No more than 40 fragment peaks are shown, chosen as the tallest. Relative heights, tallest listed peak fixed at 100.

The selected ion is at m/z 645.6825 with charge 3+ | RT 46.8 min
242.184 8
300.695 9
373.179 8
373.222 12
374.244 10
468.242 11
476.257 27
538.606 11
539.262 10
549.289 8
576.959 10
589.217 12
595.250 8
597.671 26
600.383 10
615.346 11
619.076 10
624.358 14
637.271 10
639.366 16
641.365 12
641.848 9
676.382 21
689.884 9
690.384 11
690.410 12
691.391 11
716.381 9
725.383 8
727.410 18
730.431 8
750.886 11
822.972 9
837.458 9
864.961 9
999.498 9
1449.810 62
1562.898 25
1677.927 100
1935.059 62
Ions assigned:
ion	m/z
y3	373.222
y5	600.383
y5^2	300.695
y10^2	639.366
y11^2	689.884
y12	1449.810
y13	1562.898
y14	1677.927
y15^3	597.671
b4	373.179
y12-H2O^2	716.381
b5-H2O	468.242
precursor	1935.059
LC(+57.02)KF internal	549.289
y11^2+i	690.384
Match: SGIDLATLC(+57.02)KFEKVPTR
Assignment confidence: good
Competing matches: -
Molecular formula: C85H143N23O26S
Error: -2.0 ppm
Matched intensity: 57%
Bonds covered: 8 of 16
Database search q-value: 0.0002
Observed mass: 1934.026 Da

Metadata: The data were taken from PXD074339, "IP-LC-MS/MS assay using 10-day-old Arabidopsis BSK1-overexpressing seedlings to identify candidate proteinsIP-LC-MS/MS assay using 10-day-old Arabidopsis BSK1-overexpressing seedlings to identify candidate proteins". Taxonomy: Arabidopsis thaliana. Seedling proteins extracted in sucrose/Tris buffer, anti-GFP magnetic bead immunoprecipitation, DTT reduction, iodoacetamide alkylation, trypsin digestion; Easy-nLC 1200 coupled to timsTOF Pro LC-MS/MS. Sample details: material: seedlings; time: 10 days; extract: anti-GFP immunoprecipitation. Proteins were digested with trypsin. Acquisition details: instrument timsTOF Pro, fragmentation CID.